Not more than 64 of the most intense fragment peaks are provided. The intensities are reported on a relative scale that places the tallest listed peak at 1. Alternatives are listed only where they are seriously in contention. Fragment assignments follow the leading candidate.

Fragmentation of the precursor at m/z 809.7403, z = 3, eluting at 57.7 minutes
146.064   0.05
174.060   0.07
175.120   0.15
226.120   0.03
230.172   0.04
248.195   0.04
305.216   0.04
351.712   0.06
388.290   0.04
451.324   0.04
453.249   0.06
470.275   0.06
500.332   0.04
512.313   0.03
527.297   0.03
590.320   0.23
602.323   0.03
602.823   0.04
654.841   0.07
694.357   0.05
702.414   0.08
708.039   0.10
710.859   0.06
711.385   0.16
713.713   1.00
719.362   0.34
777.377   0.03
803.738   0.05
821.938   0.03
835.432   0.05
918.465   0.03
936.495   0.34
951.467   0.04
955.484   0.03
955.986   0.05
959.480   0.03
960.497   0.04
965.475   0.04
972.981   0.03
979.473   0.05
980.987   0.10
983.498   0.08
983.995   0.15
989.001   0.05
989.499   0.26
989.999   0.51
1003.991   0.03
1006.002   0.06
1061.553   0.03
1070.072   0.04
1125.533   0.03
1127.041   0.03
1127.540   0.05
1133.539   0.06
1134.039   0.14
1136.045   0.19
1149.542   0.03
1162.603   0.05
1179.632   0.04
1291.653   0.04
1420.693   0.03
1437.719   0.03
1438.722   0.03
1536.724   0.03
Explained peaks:
175.120 y1
470.275 y4
527.297 y5
711.385 y7
936.495 y9
1179.632 y11
590.320 y11^2+
654.841 y12^2+
1437.719 y13
719.362 y13^2+
1070.072 y17^2+
713.713 y17^3+
174.060 b1
979.473 b15^2+
1127.041 b18^2+
453.249 y4-NH3
694.357 y7-NH3
1162.603 y11-NH3
1291.653 y12-NH3
1420.693 y13-NH3
1061.553 y17-NH3^2+
146.064 a1
803.738 parent-H2O^3+
702.414 DPGK[+304.2071] internal
960.497 PGK[+304.2071]DEE internal
305.216 cleaved tag
1127.540 b18^2+ isotope
1438.722 y13 isotope
Proposed sequence: [+42.0106]-MDPGK[+304.2071]DEESRPQPSGPPTR 99%
PTMs: acetylation on the N-terminus and a TMTpro tag on K5 | Chemical formula: C95[13C]7H164N28[15N]2O36S | Explained intensity: 55% | Backbone bonds with an ion: 10 of 18 | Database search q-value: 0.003 | Protein: DNA excision repair protein ERCC-1 (Ercc1, P07903) | Observed mass: 2426.199 Da

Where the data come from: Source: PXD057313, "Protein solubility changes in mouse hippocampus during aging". The sample material stems from Mus musculus. Hippocampal tissue fractions run on short gels, in-gel trypsin digestion, TMT18-plex labelling, pooled, basic pH RP fractionation, nano C18 90 min gradient LC-MS/MS on Orbitrap Exploris 480, data-dependent HCD. Conditions of this sample: run type: fraction series; material: hippocampus; fraction: 15. The proteins had been digested by trypsin. Acquisition: HCD on Orbitrap Exploris 480.